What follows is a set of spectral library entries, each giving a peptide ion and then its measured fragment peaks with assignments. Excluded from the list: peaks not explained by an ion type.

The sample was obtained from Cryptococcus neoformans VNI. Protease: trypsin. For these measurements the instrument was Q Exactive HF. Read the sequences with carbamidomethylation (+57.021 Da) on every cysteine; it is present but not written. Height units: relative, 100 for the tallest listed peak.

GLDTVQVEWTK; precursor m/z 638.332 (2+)
72.08|26 <imm V>
74.06|4 <imm T>
84.08|6 <imm K-NH3>
86.10|100 <imm L/I>
88.04|22 <imm D>
101.07|5 <imm Q>
102.06|5 <imm E>
129.10|13 <y1-H2O>
130.09|5 <y1-NH3>
143.12|27 <a2>
147.11|12 <y1>
171.11|15 <b2>
248.16|4 <y2>
286.14|6 <b3>
387.19|4 <b4>
468.24|4 <b5-H2O>
486.25|37 <b5>
563.28|7 <y4>
790.41|5 <y6>
Probability: 99%

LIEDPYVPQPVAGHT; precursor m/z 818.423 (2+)
70.07|9 <imm P>
72.08|12 <imm V>
86.10|51 <imm L/I>
101.07|3 <imm Q>
110.07|5 <imm H>
136.08|8 <imm Y>
197.13|3 <int(VP)>
199.18|98 <a2>
215.14|5 <int(IE-CO)>
226.12|3 <int(PQ)>
227.18|100 <b2>
233.13|3 <int(PY-CO)>
243.13|4 <int(IE)>
245.08|4 <int(ED)>
257.12|4 <y2>
261.12|12 <int(PY)>
314.14|8 <y3>
356.22|13 <b3>
358.16|3 <int(IED)>
360.19|23 <int(PYV)>
376.15|10 <int(DPY)>
385.18|12 <y4>
471.24|36 <b4>
475.22|8 <int(DPYV)>
568.30|4 <b5>
581.30|23 <y6>
583.30|10 <y11 2+>
731.36|6 <b6>
806.41|50 <y8>
830.43|16 <b7>
Probability: 99%

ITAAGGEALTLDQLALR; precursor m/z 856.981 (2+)
86.10|72 <imm L/I>
173.09|11 <int(TA)>
175.12|56 <y1>
187.14|24 <a2>
197.13|36 <b2-H2O>
215.14|43 <b2>
244.13|41 <int(TAA)>
268.17|100 <b3-H2O>
286.18|60 <b3>
288.20|52 <y2>
301.15|12 <int(TAAG)>
315.13|23 <int(AGGE)>
329.22|35 <a4>
357.21|45 <b4>
359.24|46 <y3>
386.24|18 <a5>
396.22|13 <b5-H2O>
414.23|17 <b5>
428.21|14 <int(DQLA)>
453.24|10 <b6-H2O>
471.26|18 <b6>
472.32|17 <y4>
582.29|26 <b7-H2O>
600.30|34 <b7>
600.38|27 <y5>
653.32|30 <b8-H2O>
671.34|36 <b8>
715.41|28 <y6>
929.54|17 <y8>
Probability: 99%

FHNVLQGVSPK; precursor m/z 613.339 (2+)
70.07|8 <imm P>
72.08|36 <imm V>
84.08|4 <imm K-NH3>
86.10|13 <imm L/I>
87.06|4 <imm N>
101.07|7 <imm Q>
110.07|8 <imm H>
120.08|7 <imm F>
129.10|8 <y1-H2O>
147.11|6 <y1>
185.09|4 <int(SP)>
186.09|4 <int(QG)>
226.16|3 <y2-H2O>
244.17|20 <y2>
257.14|14 <a2>
285.14|100 <b2>
285.16|6 <int(QGV)>
331.20|21 <y3>
372.19|4 <int(QGVS)>
399.18|20 <b3>
483.25|4 <b9-NH3 2+>
487.29|8 <y5>
498.25|12 <b4>
539.80|18 <y10 2+>
604.33|5 <prec-H2O 2+>
611.33|3 <b5>
728.43|11 <y7>
827.50|4 <y8>
941.54|6 <y9>
Probability: 99%

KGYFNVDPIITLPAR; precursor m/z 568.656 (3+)
70.07|40 <imm P>
72.08|29 <imm V>
74.06|3 <imm T>
84.08|5 <imm K-NH3>
86.10|100 <imm L/I>
88.04|4 <imm D>
120.08|26 <imm F>
136.08|4 <imm Y>
175.12|7 <y1>
183.15|8 <int(PI-CO)>
185.09|4 <int(DP-CO)>
187.14|3 <int(IT-CO)>
197.13|4 <int(IT-H2O)>
211.14|4 <int(PI)>
213.09|5 <int(DP)>
215.14|5 <int(IT)>
343.21|20 <y3>
440.78|2 <y8 2+>
456.29|8 <y4>
461.23|3 <b8 2+>
557.34|30 <y5>
670.43|18 <y6>
824.39|5 <b7>
Probability: 99%